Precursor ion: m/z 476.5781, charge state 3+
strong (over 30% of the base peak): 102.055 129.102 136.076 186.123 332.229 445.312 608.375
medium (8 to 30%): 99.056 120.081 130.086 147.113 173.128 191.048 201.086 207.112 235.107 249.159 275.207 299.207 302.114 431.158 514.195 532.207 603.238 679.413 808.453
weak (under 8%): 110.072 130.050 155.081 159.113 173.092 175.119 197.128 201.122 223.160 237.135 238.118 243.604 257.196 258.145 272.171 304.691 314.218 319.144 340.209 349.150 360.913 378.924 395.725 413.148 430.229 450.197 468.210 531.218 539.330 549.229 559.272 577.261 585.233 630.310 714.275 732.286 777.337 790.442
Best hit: [+43.0058]-M[+15.9949]KETAEAYLGKK (confident)
Calculated mass: 1426.7126 Da
Precursor error: -0.1 ppm
Intensity explained: 79%
Bonds covered: 10 of 11
Protein: Endoplasmic reticulum chaperone BiP (HSPA5, P11021)
Species: Homo sapiens
Precursor neutral mass: 1426.712 Da
Order not shown by the fragments: E3-T4
Peak identities: E immonium (102.055); y1-H2O (129.102); y1-NH3 (130.086); Y immonium (136.076); y1 (147.113); internal TA-H2O (155.081); internal TA (173.092); internal GK (186.123); b1 (191.048); internal AE (201.086); internal AY-CO (207.112); y4^2 (223.160); internal AY (235.107); y2-H2O (257.196); internal KE (258.145); y2 (275.207); internal LGK (299.207); b2-NH3 (302.114); y5^2 (304.691); y3-H2O (314.218); b2 (319.144); y3 (332.229); y6^2 (340.209); y7-H2O^2 (395.725); internal KETA (430.229); b3-NH3 (431.158); y4 (445.312); b4-H2O (531.218); b4-NH3 (532.207); b4 (549.229); b10^2 (577.261); b5-NH3 (603.238); y5 (608.375); y6 (679.413); b6-NH3 (732.286); y7-H2O (790.442); y7 (808.453)

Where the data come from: Sample: Homo sapiens. Proteins were subjected to digestion with trypsin. Acquired with HCD fragmentation.